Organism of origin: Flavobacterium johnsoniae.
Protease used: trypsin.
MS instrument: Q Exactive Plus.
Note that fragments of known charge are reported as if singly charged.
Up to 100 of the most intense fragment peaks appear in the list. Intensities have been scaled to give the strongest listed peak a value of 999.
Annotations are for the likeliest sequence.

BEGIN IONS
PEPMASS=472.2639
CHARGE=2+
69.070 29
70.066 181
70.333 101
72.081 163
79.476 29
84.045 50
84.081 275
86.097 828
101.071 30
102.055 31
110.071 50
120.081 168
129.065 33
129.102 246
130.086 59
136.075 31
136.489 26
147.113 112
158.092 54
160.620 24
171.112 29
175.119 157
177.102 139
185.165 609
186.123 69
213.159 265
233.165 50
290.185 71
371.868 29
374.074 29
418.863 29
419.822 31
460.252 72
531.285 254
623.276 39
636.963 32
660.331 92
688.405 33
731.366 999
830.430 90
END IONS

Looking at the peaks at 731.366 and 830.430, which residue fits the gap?
The gap amounts to 99.064; the matching residue is valine (V) at residue mass 99.068.

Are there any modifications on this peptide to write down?
Nope.

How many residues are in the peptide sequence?
It contains 9 residues.

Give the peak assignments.
175.119: y1 +R; 460.252: y4 +GID; 531.285: y5 +A; 660.331: y6 +E; 731.366: y7 +A; 830.430: y8 +V; 213.159: b2 +IV; 158.092: y1-NH3; 185.165: a2; 101.071: internal AG-CO; 129.065: internal AG; 171.112: internal VA; 72.081: V immonium; 84.045: E-H2O immonium; 86.097: L/I immonium; 102.055: E immonium

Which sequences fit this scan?
1. IVAEAGIDR (very strong)

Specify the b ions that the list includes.
b2.